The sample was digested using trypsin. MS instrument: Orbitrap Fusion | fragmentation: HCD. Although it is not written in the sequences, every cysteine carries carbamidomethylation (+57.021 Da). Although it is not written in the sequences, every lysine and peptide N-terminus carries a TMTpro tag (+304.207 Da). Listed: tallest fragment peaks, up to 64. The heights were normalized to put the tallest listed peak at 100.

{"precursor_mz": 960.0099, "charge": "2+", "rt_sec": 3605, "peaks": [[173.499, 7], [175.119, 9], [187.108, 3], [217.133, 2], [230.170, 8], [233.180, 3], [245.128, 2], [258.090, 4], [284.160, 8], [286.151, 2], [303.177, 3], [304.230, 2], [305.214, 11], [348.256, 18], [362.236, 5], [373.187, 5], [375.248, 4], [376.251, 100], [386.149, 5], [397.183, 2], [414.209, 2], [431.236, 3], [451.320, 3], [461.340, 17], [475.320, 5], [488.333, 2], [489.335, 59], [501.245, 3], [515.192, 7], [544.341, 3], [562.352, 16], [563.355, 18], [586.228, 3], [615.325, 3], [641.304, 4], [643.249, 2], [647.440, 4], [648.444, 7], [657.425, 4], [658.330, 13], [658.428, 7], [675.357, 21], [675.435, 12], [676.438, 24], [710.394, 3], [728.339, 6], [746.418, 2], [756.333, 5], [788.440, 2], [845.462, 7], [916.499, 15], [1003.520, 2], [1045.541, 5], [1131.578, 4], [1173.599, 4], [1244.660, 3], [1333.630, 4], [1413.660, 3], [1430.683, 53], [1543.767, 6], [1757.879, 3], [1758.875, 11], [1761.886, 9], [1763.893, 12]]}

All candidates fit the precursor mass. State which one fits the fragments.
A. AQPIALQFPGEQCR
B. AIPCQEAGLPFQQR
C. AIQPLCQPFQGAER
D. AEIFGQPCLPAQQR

The answer is B.

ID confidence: near certain
Annotated peaks:
175.119	y1+
217.133	PF-CO internal
245.128	PF internal
258.090	PC internal
286.151	y2-NH3+
303.177	y2+
305.214	cleaved tag
348.256	a1+
373.187	PFQ internal
376.251	b1+
386.149	PCQ internal
414.209	y3-NH3+
431.236	y3+
461.340	a2+
489.335	b2+
501.245	PFQQ internal
515.192	PCQE internal
586.228	PCQEA internal
643.249	PCQEAG internal
658.330	y5-NH3+
675.357	y5+
746.418	b4+
788.440	y6+
845.462	y7+
916.499	y8+
1003.520	b6+
1045.541	y9+
1131.578	b8+
1173.599	y10+
1244.660	b9+
1333.630	y11+
1413.660	y12-NH3+
1430.683	y12+
1543.767	y13+